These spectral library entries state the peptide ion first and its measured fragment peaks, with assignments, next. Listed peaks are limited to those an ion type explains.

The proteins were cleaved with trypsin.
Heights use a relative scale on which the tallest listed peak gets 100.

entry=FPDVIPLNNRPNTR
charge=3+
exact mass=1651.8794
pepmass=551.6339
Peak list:
120.081:38.9 [imm F] 175.120:13.9 [y1] 211.143:3.6 [int IP] 213.089:25.1 [int PD] 217.134:6.0 [a2] 245.129:2.7 [b2] 312.156:20.8 [int PDV] 360.159:4.7 [b3] 459.225:4.7 [b4] 487.266:7.2 [y4]
740.383:2.4 [y6-NH3] 854.427:5.9 [y7-NH3] 879.478:1.7 [b8-NH3] 967.511:3.8 [y8-NH3] 984.531:2.8 [y8] 1064.562:31.6 [y9-NH3] 1081.588:100.0 [y9] 1177.654:4.4 [y10-NH3] 1194.674:37.6 [y10] 1293.739:57.2 [y11]
1391.735:5.5 [y12-NH3] 1408.766:92.4 [y12] 1505.818:34.9 [y13]
Certainty: 99%

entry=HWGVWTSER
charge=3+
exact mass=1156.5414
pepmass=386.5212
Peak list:
110.071:64.4 [imm H] 159.092:100.0 [imm W] 175.119:30.1 [y1] 189.087:4.6 [int TS] 287.137:3.8 [y2-NH3] 296.154:25.5 [a2] 304.161:8.7 [y2] 324.146:41.0 [b2] 363.157:11.5 [b3-H2O] 374.168:3.5 [y3-NH3]
381.167:27.6 [b3] 391.194:49.5 [y3] 452.242:16.9 [a4] 462.226:3.3 [b4-H2O] 480.236:35.8 [b4] 492.241:64.2 [y4] 678.320:9.4 [y5]
Certainty: 99%